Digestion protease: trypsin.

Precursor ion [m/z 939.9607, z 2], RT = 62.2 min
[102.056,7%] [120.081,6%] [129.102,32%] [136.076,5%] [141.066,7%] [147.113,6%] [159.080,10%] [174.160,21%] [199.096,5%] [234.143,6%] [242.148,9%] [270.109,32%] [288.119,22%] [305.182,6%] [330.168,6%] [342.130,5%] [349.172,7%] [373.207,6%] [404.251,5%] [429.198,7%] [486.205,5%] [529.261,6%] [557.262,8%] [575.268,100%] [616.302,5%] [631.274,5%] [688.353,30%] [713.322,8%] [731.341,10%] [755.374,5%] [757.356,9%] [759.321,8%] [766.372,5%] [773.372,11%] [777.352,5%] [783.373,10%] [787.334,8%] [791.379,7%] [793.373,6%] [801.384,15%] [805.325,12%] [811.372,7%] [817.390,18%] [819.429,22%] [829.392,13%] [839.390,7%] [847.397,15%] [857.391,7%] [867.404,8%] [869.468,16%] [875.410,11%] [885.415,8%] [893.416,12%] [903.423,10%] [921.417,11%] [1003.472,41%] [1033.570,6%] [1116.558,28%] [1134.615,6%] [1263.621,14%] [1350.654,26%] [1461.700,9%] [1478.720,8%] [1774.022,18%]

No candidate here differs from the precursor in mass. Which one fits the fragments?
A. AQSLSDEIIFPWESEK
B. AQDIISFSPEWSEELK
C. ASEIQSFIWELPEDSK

C, sequence ASEIQSFIWELPEDSK.

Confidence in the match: 99%
Peaks accounted for:
  102.06 Imm-E
  120.08 Imm-F
  129.10 y_1-H2O+
  141.07 b_2-H2O+
  147.11 y_1+
  234.14 y_2+
  242.15 internal IQ
  270.11 b_3-H2O+
  288.12 b_3+
  330.17 internal SEI
  342.13 internal PED
  349.17 y_3+
  529.26 b_5+
  557.26 y_5-H2O+
  575.27 y_5+
  616.30 b_6+
  688.35 y_6+
  731.34 y_12-NH3++
  817.39 y_7+
  1003.47 y_8+
  1116.56 y_9+
  1263.62 y_10+
  1350.65 y_11+
  1461.70 y_12-NH3+
  1478.72 y_12+